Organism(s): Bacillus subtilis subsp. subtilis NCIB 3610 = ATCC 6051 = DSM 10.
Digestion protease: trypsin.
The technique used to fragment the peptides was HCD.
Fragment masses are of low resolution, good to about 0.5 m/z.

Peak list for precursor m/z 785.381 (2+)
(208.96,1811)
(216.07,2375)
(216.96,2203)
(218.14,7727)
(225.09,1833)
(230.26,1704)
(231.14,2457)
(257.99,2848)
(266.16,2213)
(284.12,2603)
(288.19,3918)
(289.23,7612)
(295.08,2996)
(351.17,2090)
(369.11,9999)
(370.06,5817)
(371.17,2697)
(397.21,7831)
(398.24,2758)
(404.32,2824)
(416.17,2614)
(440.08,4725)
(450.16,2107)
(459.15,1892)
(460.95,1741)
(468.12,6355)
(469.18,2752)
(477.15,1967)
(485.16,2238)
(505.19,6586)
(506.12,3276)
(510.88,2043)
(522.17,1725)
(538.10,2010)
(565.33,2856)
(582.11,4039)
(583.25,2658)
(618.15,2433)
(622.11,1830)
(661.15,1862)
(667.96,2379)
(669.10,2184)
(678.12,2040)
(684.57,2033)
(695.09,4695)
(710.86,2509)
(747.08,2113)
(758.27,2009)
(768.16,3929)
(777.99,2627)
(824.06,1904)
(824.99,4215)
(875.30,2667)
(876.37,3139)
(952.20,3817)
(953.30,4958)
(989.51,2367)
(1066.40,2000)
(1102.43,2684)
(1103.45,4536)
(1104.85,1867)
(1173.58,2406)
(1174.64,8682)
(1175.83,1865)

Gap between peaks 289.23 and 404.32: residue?
For a gap of 115.09, the match is aspartate (D), with residue mass 115.03.

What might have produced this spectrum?
SDGHANLEQITDAAK (confidence 99%)

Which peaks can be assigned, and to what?
y2 218.14 | y3 289.23 | a4 369.11 | b4 397.21 | b4 isotope 398.24 | y4 404.32 | b5-H2O 450.16 | b5 468.12 | b5 isotope 469.18 | y5 505.19 | b6-NH3 565.33 | b6 582.11 | y6 618.15 | y13++ 684.57 | b7 695.09 | y8 875.30 | b9 952.20 | y10 1102.43 | y11 1173.58

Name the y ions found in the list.
y2, y3, y4, y5, y6, y8, y10, y11 and y13.

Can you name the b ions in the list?
b4, b5, b6, b7 and b9.